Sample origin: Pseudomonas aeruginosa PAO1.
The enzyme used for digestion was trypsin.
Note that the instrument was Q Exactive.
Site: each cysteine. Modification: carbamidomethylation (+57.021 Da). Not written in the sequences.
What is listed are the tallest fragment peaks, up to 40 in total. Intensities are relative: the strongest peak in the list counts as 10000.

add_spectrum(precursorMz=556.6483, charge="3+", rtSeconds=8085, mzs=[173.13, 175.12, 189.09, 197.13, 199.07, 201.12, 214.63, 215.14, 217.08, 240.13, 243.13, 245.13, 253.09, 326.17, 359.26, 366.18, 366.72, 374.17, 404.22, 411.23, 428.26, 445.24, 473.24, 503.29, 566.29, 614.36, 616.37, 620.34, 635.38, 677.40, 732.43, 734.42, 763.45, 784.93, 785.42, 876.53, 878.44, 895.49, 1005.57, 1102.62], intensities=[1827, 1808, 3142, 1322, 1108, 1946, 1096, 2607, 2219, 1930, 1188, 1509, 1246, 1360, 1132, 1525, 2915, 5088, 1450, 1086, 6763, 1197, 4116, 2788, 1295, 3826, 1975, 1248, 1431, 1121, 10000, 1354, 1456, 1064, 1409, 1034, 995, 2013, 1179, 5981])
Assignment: ELTPAAVTGTLSVPVGR 0.90
Monoisotopic mass: 1666.9254 Da | Precursor mass error: -1.4 ppm | Intensity explained: 24% | Backbone bonds with an ion: 4 of 16 | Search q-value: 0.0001 | Source protein: Aspartate-semialdehyde dehydrogenase (asd, Q51344) | Location: 316-332 | Species: Pseudomonas aeruginosa
Peak annotations: y4 (428.26) | y6 (614.36) | a2 (215.14) | internal-PAA (240.13) | y1 (175.12) | b3-H2O (326.17) | b2 (243.13) | y4++ (214.63) | y4-NH3 (411.23)
Likely interfering peptide: VTLDHPEIFLVQTR, charge 3, m/z 556.65; its peaks: b2 (201.12) | y3 (404.22) | y4 (503.29) | b5 (566.29) | y5 (616.37) | y6 (763.45) | y7 (876.53) | y8 (1005.57) | y9 (1102.62)